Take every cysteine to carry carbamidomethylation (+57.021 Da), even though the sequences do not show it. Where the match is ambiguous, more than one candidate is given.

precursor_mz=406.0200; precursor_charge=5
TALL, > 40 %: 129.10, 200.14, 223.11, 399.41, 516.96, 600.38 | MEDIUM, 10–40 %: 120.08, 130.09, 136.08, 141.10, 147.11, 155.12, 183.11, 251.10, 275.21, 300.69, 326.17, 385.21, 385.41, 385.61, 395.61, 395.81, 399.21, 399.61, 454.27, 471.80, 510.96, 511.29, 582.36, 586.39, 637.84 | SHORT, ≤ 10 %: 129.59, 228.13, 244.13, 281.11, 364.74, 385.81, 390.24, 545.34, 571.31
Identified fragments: 147.11 y1+ | 275.21 y2+ | 390.24 y3+ | 600.38 y5+ | 300.69 y5++ | 364.74 y6++ | 471.80 y8++ | 545.34 y9++ | 516.96 y13+++ | 571.31 y14+++ | 228.13 b2+ | 129.10 y1-H2O+ | 130.09 y1-NH3+ | 129.59 y2-NH3++ | 582.36 y5-H2O+ | 200.14 a2+ | 326.17 int PLD | 454.27 int KPLD | 120.08 Imm-F | 136.08 Imm-Y
Possible peptides:
1. NISYSDKEFTIKPLDKK, 0.90
Modified residues: none | Theoretical neutral mass: 2025.0783 Da | Backbone bonds with an ion: 10 of 16 | Organism: Homo sapiens | Residues the ladder does not order: N1-I2, S5-E8, T10-I11, P13-L14

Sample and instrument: Source organism: Homo sapiens. The proteins were cleaved with trypsin. Fragmentation was carried out by HCD.